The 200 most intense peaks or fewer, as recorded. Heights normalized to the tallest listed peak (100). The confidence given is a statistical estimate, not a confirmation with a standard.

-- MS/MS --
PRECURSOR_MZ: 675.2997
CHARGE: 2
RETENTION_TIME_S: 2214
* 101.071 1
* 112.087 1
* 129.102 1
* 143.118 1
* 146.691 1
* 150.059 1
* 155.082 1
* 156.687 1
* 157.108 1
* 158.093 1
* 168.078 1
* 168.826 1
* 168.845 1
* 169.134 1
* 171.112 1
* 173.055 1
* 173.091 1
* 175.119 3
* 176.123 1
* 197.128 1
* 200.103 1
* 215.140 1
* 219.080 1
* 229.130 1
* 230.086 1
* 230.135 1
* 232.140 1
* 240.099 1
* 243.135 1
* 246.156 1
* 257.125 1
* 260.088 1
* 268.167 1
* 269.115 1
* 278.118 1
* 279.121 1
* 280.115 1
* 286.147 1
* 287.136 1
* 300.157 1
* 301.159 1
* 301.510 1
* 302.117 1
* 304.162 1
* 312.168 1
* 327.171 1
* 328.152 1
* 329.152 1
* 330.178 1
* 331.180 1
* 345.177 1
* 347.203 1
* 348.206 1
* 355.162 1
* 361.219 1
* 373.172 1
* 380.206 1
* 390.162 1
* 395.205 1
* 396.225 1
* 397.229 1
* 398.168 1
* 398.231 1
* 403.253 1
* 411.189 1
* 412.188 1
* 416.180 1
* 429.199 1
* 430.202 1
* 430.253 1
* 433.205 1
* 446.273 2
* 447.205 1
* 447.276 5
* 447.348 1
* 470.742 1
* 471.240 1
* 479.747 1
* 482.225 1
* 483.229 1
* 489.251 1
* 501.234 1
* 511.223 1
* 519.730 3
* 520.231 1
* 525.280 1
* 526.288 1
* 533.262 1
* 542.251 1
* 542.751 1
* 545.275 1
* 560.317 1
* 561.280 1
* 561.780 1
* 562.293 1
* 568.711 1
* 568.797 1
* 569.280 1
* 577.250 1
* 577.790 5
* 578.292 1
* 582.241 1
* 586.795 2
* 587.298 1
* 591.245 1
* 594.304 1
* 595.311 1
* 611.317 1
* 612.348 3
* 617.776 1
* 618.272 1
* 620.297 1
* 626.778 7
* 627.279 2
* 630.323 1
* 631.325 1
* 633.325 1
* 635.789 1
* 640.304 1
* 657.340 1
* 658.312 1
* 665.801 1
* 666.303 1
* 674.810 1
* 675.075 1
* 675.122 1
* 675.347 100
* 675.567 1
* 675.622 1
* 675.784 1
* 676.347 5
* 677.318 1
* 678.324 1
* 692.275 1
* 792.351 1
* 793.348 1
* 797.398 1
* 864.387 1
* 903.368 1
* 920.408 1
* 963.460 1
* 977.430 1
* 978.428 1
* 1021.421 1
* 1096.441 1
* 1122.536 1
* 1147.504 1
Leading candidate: SN[Deamidated]GIGQDGSGDSVR, 90%
Modified residues: deamidation on N2
Formula: C51H84N18O25
Mass error: -0.5 ppm
Intensity explained: 6%
Bond coverage: 9 of 13
Taxon: Gallus gallus
Neutral mass: 1348.585 Da
Residues the ladder does not order: S1-G3, G10-D11, S12-V13
Assigned peaks: y1 at 175.119 | y10 at 977.430 | y8 at 792.351 | b5-H2O at 412.188 | y1 13C at 176.123 | y1-NH3 at 158.093 | y7 at 677.318 | y10 13C at 978.428 | a4 at 345.177 | b3 at 260.088 | y9 at 920.408 | y3 at 361.219 | immonium R-NH3 at 112.087 | y8 13C at 793.348 | y1-H2O at 157.108 | y7 13C at 678.324 | b4 at 373.172 | immonium Q at 101.071 | y5 at 533.262 | y9-NH3 at 903.368 | y6 at 620.297 | b4-H2O at 355.162

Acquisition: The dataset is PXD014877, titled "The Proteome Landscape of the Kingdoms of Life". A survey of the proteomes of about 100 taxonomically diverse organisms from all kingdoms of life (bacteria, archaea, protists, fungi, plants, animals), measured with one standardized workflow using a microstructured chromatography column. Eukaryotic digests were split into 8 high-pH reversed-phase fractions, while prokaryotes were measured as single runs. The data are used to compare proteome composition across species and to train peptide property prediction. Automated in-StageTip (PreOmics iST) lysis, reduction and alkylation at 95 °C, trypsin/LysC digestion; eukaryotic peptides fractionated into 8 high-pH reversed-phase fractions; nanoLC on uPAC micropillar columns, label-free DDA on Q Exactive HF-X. Sample conditions: organism: Gallus gallus; fraction: high-pH fraction 7. Digest: trypsin. Fragmentation | HCD.